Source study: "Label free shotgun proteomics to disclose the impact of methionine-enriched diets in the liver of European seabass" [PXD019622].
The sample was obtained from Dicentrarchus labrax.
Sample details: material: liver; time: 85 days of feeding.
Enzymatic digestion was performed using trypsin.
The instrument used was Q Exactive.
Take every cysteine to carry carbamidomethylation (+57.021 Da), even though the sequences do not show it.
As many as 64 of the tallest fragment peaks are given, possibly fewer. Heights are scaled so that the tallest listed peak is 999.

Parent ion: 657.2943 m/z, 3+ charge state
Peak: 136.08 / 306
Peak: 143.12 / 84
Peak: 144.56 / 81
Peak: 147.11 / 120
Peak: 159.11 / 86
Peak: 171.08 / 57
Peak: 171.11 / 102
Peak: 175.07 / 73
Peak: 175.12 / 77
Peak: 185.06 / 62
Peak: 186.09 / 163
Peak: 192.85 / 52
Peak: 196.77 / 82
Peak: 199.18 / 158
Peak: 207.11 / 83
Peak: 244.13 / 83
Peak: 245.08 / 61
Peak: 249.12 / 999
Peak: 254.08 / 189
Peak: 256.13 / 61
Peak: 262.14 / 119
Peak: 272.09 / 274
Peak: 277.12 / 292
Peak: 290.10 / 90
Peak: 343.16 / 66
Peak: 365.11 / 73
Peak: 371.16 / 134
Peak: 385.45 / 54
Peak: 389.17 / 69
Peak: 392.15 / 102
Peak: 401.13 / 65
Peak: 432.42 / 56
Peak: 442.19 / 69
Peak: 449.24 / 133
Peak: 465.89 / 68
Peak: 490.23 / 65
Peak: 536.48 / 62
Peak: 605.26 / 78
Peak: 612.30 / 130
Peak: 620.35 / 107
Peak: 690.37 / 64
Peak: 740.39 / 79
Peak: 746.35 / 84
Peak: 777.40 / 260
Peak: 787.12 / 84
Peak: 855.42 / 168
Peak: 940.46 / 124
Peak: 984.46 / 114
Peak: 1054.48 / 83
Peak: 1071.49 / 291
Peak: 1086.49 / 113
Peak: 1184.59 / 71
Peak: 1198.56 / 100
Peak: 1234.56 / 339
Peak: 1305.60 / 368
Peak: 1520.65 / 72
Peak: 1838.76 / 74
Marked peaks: 147.11 -> y1, 449.24 -> y4, 612.30 -> y5, 740.39 -> y6, 855.42 -> y7, 984.46 -> y8, 1071.49 -> y9, 1234.56 -> y10, 1305.60 -> y11, 746.35 -> y13^2, 277.12 -> b2, 392.15 -> b3, 244.13 -> y2-NH3, 249.12 -> a2, 143.12 -> VA-CO internal, 171.11 -> VA internal, 175.07 -> SS internal, 245.08 -> ED internal, 272.09 -> DSS-H2O internal, 290.10 -> DSS internal, 389.17 -> DSSV internal, 136.08 -> imm. Y
Putative IDs: {"FEDSSVAYSEDKYTSNK": "confident, 99%"}
Bonds covered: 12 of 16
Order not shown by the fragments: F1-E2, S5-V6, T14-N16